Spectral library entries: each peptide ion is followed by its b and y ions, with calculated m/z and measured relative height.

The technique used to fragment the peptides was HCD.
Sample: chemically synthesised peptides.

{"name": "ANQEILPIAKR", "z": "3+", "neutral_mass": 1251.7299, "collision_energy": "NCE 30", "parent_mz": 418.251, "mzs": [584.39,292.70,349.24,374.25,697.47,487.34,186.09,175.12,810.56,443.19,405.78,470.30,939.60,314.15,303.21,556.27,534.33,244.17,669.36,187.63], "intensities": [100,67,24,23,18,15,11,10,9,6,6,5,3,3,3,2,1,1,1,1], "ann": ["y5+","y5++","y6++","y3+","y6+","y4+","b2+","y1+","y7+","b4+","y7++","y8++","y8+","b3+","y2+","b5+","y9++","y4++","b6+","y3++"]}

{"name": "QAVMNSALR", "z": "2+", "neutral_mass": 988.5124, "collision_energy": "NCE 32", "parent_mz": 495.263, "mzs": [691.36,560.32,790.42,446.27,175.12,200.10,299.17,861.46,359.24,288.20,702.32,346.18,815.41,395.72], "intensities": [100,84,78,51,30,25,22,16,14,7,5,4,3,1], "ann": ["y6+","y5+","y7+","y4+","y1+","b2+","b3+","y8+","y3+","y2+","b7+","y6++","b8+","y7++"]}

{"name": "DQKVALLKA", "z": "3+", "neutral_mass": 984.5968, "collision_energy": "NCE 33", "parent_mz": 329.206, "mzs": [218.15,331.23,244.09,471.26,444.32,515.36,542.29,372.19,222.66,614.42,166.12,371.76,186.60], "intensities": [100,60,26,22,18,11,10,8,4,3,2,2,1], "ann": ["y2+","y3+","b2+","b4+","y4+","y5+","b5+","b3+","y4++","y6+","y3++","y7++","b3++"]}

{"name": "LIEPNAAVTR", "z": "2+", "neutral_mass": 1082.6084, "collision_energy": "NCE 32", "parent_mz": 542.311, "mzs": [728.40,857.45,227.18,364.71,446.27,375.24,631.35,517.31,276.17,175.12,970.53,316.18,429.23,909.50,638.35], "intensities": [100,44,37,27,15,11,11,9,9,5,3,1,1,1,1], "ann": ["y7+","y8+","b2+","y7++","y4+","y3+","y6+","y5+","y2+","y1+","y9+","y6++","y8++","b9+","b6+"]}

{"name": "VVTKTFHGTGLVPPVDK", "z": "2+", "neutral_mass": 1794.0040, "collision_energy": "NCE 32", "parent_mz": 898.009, "mzs": [555.31,1240.70,458.26,1141.64,262.14,147.11,529.33,199.14,654.38,1119.62,982.56,798.94,1367.73,971.53,514.78], "intensities": [100,34,19,13,13,8,6,5,5,4,4,3,3,3,2], "ann": ["y5+","b12+","y4+","b11+","y2+","y1+","b5+","b2+","y6+","y11+","y10+","y15++","y13+","b9+","b10++"]}

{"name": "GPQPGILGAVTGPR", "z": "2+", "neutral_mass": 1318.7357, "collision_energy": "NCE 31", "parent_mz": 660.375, "mzs": [770.45,657.37,1037.61,283.14,550.30,519.31,663.38,437.21,155.08,940.56,883.54,329.19,329.19,430.24,529.31,175.12,600.35,380.19], "intensities": [100,81,52,48,29,26,18,16,13,12,11,11,11,11,10,8,7,6], "ann": ["y8+","y7+","y11+","b3+","b6+","y11++","b7+","b5+","b2+","y10+","y9+","y7++","y3+","y4+","y5+","y1+","y6+","b4+"]}

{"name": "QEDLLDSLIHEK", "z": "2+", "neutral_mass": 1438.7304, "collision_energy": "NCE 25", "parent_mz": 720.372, "mzs": [841.44,954.53,413.21,726.41,1182.64,258.11,526.30,276.16,486.22,373.14,1067.61,147.11,591.82,639.38,599.30,534.31,714.33,647.32,477.77,656.34,914.45,1164.59,1311.68,1293.63,1027.53,801.36], "intensities": [100,63,56,50,44,31,22,22,21,20,17,14,12,11,10,9,8,6,6,5,5,4,4,4,3,2], "ann": ["y7+","y8+","y3+","y6+","y10+","b2+","y4+","y2+","b4+","b3+","y9+","y1+","y10++","y5+","b5+","y9++","b6+","b11++","y8++","y11++","b8+","b10+","y11+","b11+","b9+","b7+"]}

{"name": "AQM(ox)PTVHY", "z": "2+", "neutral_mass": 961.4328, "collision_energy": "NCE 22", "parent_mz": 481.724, "mzs": [616.31,763.34,200.10,347.14,382.18,446.21,319.14,391.19,182.08,519.26,418.21,644.31,781.37,308.66,891.40,545.24], "intensities": [100,99,68,38,23,17,10,10,3,3,3,2,2,1,1,1], "ann": ["y5+","y6+","b2+","b3+","y6++","y7++","y2+","b7++","y1+","y4+","y3+","b6+","b7+","y5++","y7+","b5+"]}

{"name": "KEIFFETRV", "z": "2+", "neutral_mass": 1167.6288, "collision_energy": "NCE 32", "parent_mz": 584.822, "mzs": [911.50,798.41,1040.54,651.35,375.24,371.23,504.28,258.14,794.41,518.30,526.28,665.37,274.19], "intensities": [100,97,79,44,29,16,14,13,6,5,3,2,2], "ann": ["y7+","y6+","y8+","y5+","y3+","b3+","y4+","b2+","b6+","b4+","b8++","b5+","y2+"]}

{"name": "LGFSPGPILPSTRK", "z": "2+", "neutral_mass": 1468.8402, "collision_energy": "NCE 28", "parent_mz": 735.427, "mzs": [533.32,1065.64,588.35,576.84,701.43,911.57,968.59,405.21,318.18,456.29,484.80,882.51,678.89,650.37,1152.67,559.29,171.11,769.42,502.27,491.29,814.51,404.26,662.37,656.34,303.21], "intensities": [100,66,63,36,18,18,15,15,11,11,10,10,9,7,6,5,5,5,3,2,2,1,1,1,1], "ann": ["y10++","y10+","y5+","y11++","y6+","y8+","y9+","b4+","b3+","y8++","y9++","b9+","y13++","y12++","y11+","b6+","b2+","b8+","b5+","y4+","y7+","y3+","b13++","b7+","y2+"]}

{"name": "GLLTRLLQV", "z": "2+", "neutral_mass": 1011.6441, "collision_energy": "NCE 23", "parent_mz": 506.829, "mzs": [767.51,448.29,842.55,729.46,246.14,895.57,171.11,421.78,654.43,118.09,284.20,541.35,384.26,628.41,359.23,385.24,472.31,327.72,478.32], "intensities": [100,65,60,55,48,36,31,26,25,17,17,13,13,12,9,5,3,2,1], "ann": ["b7+","b8++","y7+","y6+","y2+","b8+","b2+","y7++","b6+","y1+","b3+","b5+","b7++","y5+","y3+","b4+","y4+","b6++","y8++"]}

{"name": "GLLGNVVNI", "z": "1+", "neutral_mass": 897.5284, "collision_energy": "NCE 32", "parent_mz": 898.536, "mzs": [554.33,653.40,284.20,455.26,246.14,345.21,171.11,341.22,767.44,444.28,728.43,615.35], "intensities": [100,26,22,22,20,12,11,11,6,3,3,2], "ann": ["b6+","b7+","b3+","b5+","y2+","y3+","b2+","b4+","b8+","y4+","y7+","y6+"]}